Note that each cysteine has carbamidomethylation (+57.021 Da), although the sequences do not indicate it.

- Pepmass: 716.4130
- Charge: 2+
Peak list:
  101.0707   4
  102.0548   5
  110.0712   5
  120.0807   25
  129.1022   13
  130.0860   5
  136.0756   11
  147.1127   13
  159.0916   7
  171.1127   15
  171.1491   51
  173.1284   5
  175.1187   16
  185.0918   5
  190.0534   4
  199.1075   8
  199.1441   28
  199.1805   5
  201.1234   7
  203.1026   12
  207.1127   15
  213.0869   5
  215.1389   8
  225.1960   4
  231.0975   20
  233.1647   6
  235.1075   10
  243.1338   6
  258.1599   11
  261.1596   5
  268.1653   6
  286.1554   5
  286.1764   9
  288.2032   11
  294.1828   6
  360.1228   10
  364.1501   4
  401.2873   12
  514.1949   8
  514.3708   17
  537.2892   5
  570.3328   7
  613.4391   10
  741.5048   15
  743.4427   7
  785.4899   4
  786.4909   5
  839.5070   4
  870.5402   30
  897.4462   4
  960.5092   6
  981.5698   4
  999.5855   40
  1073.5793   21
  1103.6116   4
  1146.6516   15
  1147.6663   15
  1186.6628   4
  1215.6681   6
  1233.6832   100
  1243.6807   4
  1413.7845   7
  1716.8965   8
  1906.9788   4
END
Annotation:
mz,ion
101.0707,imm Q
102.0548,imm E
120.0807,imm F
171.1491,a(2)
175.1187,y(1)
199.1441,b(2)
207.1127,SF-CO internal
235.1075,SF internal
268.1653,b(3)-H2O
286.1764,b(3)
288.2032,y(2)
364.1501,SFE internal
401.2873,y(3)
514.3708,y(4)
613.4391,y(5)
741.5048,y(6)
870.5402,y(7)
981.5698,y(8)-H2O
999.5855,y(8)
1146.6516,y(9)
1215.6681,y(10)-H2O
1233.6832,y(10)
Assignment: VVSFEEQVLIIR
Confidence: 99%
Modified residues: none | Monoisotopic mass: 1430.8133 Da | Mass error: -1.3 ppm | Intensity explained: 58% | Cleavages seen: 10 of 11

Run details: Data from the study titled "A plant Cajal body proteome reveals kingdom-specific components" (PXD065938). In terms of species, the sample is from Nicotiana benthamiana. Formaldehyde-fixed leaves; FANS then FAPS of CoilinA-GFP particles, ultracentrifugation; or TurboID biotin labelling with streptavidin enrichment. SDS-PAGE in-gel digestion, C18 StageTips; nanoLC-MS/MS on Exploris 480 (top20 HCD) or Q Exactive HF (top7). Recorded for this sample: material: leaf nuclear fractions and isolated Cajal bodies; extract: fluorescence-activated sorted nuclei and particles, crosslink reversed; method: label-free, Orbitrap Exploris 480, top20 HCD; pooled peak list. Digestion enzyme: trypsin. The software merged each recognised isotope cluster into one peak at charge 1.